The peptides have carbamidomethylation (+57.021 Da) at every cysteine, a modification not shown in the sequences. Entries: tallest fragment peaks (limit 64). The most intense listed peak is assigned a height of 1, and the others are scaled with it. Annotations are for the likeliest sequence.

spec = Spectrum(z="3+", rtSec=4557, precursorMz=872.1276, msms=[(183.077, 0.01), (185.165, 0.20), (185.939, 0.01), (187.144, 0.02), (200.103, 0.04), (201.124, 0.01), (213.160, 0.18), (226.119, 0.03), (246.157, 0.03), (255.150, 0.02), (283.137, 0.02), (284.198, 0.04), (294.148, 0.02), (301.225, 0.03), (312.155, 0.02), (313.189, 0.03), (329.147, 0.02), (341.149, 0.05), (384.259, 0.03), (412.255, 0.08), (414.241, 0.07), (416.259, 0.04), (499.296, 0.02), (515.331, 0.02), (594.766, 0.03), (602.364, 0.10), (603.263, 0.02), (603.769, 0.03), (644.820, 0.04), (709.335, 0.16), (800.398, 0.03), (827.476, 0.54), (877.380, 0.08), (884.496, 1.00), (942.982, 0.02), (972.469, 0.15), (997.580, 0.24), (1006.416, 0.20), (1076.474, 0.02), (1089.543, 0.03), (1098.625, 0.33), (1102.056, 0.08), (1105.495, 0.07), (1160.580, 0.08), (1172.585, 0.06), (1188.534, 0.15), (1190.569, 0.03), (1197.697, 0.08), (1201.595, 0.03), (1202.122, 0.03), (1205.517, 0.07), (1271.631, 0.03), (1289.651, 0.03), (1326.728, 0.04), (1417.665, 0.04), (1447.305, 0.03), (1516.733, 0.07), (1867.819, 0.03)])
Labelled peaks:
* 246.157 = y2
* 416.259 = y4
* 515.331 = y5
* 602.364 = y6
* 827.476 = y8
* 414.241 = y8²⁺
* 884.496 = y9
* 997.580 = y10
* 499.296 = y10²⁺
* 1098.625 = y11
* 1197.697 = y12
* 1326.728 = y13
* 1102.056 = y21²⁺
* 1201.595 = y23²⁺
* 213.160 = b2
* 284.198 = b3
* 412.255 = b4
* 1089.543 = b10
* 1160.580 = b11
* 644.820 = b12²⁺
* 1417.665 = b13
* 709.335 = b13²⁺
* 1516.733 = b14
* 942.982 = b18²⁺
* 800.398 = b15-H2O²⁺
* 185.165 = a2
* 384.259 = a4
* 200.103 = internal-AQ
* 201.124 = internal-VT
* 226.119 = internal-QP
* 313.189 = internal-IAQ
* 329.147 = internal-EAQ
Rank 1: VIAQPENHAEAQEVTIGPQSVAVAR
Conf.: very high, 99%
Other candidates: -
Modified residues: none | Chemical formula: C112H184N34O38 | Error: +3.8 ppm | Explained intensity: 75%

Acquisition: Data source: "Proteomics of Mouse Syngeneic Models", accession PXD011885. Sample from Mus musculus. Conditions of this sample: strain: F9; tumor type: teratocarcinoma; extract: membrane-enriched fraction. Digestion was done with trypsin. The measurements used Q Exactive as the mass spectrometer and HCD for fragmentation.